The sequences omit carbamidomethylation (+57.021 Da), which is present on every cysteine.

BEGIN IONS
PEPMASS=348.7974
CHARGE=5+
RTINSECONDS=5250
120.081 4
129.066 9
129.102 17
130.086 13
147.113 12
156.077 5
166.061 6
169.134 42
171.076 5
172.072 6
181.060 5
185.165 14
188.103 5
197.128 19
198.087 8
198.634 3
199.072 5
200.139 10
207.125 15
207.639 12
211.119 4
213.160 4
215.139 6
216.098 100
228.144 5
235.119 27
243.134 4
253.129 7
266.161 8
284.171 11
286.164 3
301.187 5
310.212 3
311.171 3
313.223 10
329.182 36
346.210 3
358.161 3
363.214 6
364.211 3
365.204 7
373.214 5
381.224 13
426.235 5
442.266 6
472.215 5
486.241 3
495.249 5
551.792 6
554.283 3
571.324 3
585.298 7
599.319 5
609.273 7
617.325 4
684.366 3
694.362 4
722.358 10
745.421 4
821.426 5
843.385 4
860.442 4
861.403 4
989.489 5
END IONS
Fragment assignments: 147.113 is y1 +K, 284.171 is y2 +H, 381.224 is y3 +P, 745.421 is y6 +ARH, 373.214 is y6++, 860.442 is y7 +D, 989.489 is y8 +E, 495.249 is y8++, 551.792 is y9++ +I, 216.098 is b2 +TN, 329.182 is b3 +I, 442.266 is b4 +I, 129.102 is y1-H2O, 130.086 is y1-NH3, 266.161 is y2-H2O, 363.214 is y3-H2O, 486.241 is y8-H2O++, 198.087 is b2-H2O, 199.072 is b2-NH3, 311.171 is b3-H2O, 188.103 is a2, 301.187 is a3, 169.134 is int. PV-CO, 185.165 is int. VI-CO, 197.128 is int. PV, 207.125 is int. HP-CO, 213.160 is int. VI, 215.139 is int. IE-CO, 228.144 is int. AR, 235.119 is int. HP, 243.134 is int. IE, 310.212 is int. IPV, 358.161 is int. IED, 365.204 is int. ARH, 472.215 is int. EDAR, 554.283 is int. PVIED
Best candidate: TNIIPVIEDARHPHK
Estimated confidence: firm
Elemental formula: C77H126N24O22 | Mass error: +1.6 ppm | Intensity explained: 74% | Bond coverage: 10 of 14 | Source protein: rRNA 2'-O-methyltransferase fibrillarin (FBL, P22087) | Organism: Homo sapiens | Order not shown by the fragments: T1-N2, P5-V6, A10-H12

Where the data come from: The sample material stems from Homo sapiens. Recorded for this sample: material: cell line; strain: OVCAR3. Digestion was done with trypsin. Tandem mass spectra were obtained by HCD.